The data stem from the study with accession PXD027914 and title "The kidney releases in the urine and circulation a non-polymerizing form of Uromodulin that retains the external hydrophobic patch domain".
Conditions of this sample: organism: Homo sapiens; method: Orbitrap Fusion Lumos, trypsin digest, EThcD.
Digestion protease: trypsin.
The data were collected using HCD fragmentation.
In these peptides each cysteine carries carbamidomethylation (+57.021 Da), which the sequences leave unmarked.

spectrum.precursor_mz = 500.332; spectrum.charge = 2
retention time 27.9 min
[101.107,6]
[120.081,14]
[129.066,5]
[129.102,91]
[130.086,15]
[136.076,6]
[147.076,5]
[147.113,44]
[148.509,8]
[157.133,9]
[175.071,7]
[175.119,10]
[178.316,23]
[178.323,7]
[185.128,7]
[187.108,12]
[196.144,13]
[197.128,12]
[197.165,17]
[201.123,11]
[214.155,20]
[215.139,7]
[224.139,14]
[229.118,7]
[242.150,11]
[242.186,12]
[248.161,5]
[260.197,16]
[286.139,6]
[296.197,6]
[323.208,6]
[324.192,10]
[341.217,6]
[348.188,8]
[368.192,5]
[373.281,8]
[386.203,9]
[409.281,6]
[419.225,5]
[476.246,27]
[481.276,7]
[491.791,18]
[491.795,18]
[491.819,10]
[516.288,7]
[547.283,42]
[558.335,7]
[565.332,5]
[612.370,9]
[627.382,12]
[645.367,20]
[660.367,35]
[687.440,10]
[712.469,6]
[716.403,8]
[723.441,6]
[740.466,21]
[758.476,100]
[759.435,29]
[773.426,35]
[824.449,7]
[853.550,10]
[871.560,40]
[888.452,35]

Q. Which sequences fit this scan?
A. KIANSILIK (0.99)

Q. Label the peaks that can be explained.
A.
- a1, 101.107
- y1-H2O, 129.102
- y1-NH3, 130.086
- y1, 147.113
- b2, 242.186
- y2, 260.197
- b3-NH3, 296.197
- y3, 373.281
- internal-IANS, 386.203
- precursor-NH3 2+, 491.819
- b6, 627.382
- y6, 687.440
- a7, 712.469
- b7-NH3, 723.441
- b7, 740.466
- y7, 758.476
- b8, 853.550
- y8, 871.560
Another precursor seems to contribute: QLVLAGAGSGK (2+, m/z 500.79): b2 242.150, b3 341.217, y4 348.188, y5 419.225, y6 476.246, y7 547.283, y8 660.367, y9 759.435